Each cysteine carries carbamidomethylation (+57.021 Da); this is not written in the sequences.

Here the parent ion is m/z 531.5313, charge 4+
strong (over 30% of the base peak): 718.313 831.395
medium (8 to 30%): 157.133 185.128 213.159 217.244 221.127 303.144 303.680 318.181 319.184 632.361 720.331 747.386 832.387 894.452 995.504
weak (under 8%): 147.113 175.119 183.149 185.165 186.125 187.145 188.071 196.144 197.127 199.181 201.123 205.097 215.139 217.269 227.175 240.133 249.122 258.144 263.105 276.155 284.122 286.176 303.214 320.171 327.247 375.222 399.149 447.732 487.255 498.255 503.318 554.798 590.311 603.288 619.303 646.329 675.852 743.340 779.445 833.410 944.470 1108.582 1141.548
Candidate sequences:
- YRPDADILALTFDEKVQ(+0.98)K | confident, 99%
Modified residues: deamidation on Q17; Calculated monoisotopic mass: 2122.0946 Da; Precursor error: +0.7 ppm; Intensity explained: 66%; Protein: Pyruvate kinase (pyk, A0AAX1K3G1); Species: Streptococcus mutans; Residues the ladder does not order: Y1-R2, P3-A5
Fragment annotation:
718.313: b6
831.395: b7
157.133: int(LA-CO)
995.504: y8
747.386: y6
894.452: y7
185.128: int(LA)
303.144: b2-NH3
221.127: int(TF-CO)
632.361: y5
498.255: y8++
603.288: b5
320.171: b2
147.113: y1
197.127: int(LT-H2O)
258.144: y2-H2O
1108.582: y9
503.318: y4
399.149: int(PDAD)
199.181: int(IL-CO)
590.311: y10++
215.139: int(LT)
554.798: y9++
187.145: int(LT-CO)
944.470: b8
375.222: y3
227.175: int(IL)
276.155: y2
447.732: y7++
249.122: int(TF)
284.122: int(PDA)
263.105: int(FD)
286.176: int(ALT)

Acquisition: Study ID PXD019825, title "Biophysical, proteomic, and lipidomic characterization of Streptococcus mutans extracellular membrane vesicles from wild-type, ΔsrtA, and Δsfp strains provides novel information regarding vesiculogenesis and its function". The specimen is from Streptococcus mutans serotype C. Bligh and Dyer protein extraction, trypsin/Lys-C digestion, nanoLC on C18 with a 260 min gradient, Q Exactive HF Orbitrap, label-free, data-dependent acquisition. Sample conditions: material: cytoplasmic membrane; medium: Terleckyj defined medium; genotype: wild type. Proteins were digested with trypsin. Measured on Q Exactive HF.